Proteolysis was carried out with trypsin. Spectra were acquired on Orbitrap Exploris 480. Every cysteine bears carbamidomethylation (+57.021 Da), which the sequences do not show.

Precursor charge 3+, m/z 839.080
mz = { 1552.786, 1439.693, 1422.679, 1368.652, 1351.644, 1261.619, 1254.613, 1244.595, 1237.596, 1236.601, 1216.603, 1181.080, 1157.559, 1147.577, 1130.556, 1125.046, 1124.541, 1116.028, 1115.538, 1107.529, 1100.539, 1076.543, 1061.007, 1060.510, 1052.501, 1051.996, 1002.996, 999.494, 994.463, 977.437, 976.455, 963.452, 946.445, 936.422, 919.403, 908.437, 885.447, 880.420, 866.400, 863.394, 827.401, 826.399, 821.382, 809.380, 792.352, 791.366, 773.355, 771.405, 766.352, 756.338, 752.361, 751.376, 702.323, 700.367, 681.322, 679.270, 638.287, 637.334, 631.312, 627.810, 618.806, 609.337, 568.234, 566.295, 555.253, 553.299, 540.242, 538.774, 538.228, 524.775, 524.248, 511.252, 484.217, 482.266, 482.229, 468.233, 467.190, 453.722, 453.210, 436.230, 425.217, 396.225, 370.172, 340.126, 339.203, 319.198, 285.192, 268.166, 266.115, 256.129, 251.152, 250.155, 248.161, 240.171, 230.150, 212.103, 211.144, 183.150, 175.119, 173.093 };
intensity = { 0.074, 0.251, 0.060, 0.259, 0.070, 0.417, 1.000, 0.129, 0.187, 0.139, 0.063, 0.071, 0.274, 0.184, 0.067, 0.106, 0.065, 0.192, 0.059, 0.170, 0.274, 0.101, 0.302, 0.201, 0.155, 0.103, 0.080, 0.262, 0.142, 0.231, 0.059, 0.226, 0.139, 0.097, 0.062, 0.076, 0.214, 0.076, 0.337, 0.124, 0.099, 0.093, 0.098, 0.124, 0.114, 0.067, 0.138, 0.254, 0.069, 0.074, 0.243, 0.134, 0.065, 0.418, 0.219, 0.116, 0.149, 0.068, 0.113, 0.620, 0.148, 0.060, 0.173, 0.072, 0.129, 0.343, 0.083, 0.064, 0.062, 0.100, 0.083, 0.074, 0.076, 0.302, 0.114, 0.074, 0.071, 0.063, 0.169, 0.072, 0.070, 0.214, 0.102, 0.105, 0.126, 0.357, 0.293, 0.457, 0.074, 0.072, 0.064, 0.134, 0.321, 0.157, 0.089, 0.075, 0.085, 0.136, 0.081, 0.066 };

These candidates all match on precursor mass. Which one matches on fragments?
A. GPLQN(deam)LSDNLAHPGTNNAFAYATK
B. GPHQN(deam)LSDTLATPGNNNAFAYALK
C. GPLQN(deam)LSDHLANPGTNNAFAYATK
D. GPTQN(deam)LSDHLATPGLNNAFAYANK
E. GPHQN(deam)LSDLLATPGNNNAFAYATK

Candidate C: GPLQN(deam)LSDHLANPGTNNAFAYATK.

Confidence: 99%
Peak labels:
| m/z | ion |
|---|---|
| 248.161 | y2+ |
| 319.198 | y3+ |
| 482.266 | y4+ |
| 553.299 | y5+ |
| 700.367 | y6+ |
| 771.405 | y7+ |
| 885.447 | y8+ |
| 999.494 | y9+ |
| 1100.539 | y10+ |
| 1157.559 | y11+ |
| 1254.613 | y12+ |
| 627.810 | y12++ |
| 1368.652 | y13+ |
| 1439.693 | y14+ |
| 1552.786 | y15+ |
| 946.445 | y18++ |
| 1002.996 | y19++ |
| 1060.510 | y20++ |
| 1124.541 | y21++ |
| 1181.080 | y22++ |
| 268.166 | b3+ |
| 396.225 | b4+ |
| 511.252 | b5+ |
| 826.399 | b8+ |
| 963.452 | b9+ |
| 482.229 | b9++ |
| 1076.543 | b10+ |
| 538.774 | b10++ |
| 1147.577 | b11+ |
| 1261.619 | b12+ |
| 631.312 | b12++ |
| 908.437 | b18++ |
| 230.150 | y2-H2O+ |
| 1236.601 | y12-H2O+ |
| 1237.596 | y12-NH3+ |
| 618.806 | y12-H2O++ |
| 1422.679 | y14-NH3+ |
| 1051.996 | y20-NH3++ |
| 1115.538 | y21-H2O++ |
| 1116.028 | y21-NH3++ |
| 250.155 | b3-H2O+ |
| 1130.556 | b11-NH3+ |
| 1244.595 | b12-NH3+ |
| 240.171 | a3+ |
| 173.093 | internal AT |
| 183.150 | internal PL-CO |
| 211.144 | internal PL |
| 212.103 | internal NP |
| 251.152 | internal HL |
| 256.129 | internal PGT |
| 339.203 | internal PLQ |
| 340.126 | internal SDH |
| 370.172 | internal NPGT |
| 436.230 | internal HLAN |
| 453.210 | internal LSDH |
| 484.217 | internal PGTNN |
| 555.253 | internal PGTNNA |
| 827.401 | b8+ M+1 |
| 1052.501 | y20-NH3++ M+1 |
| 1061.007 | y20++ M+1 |
| 1125.046 | y21++ M+1 |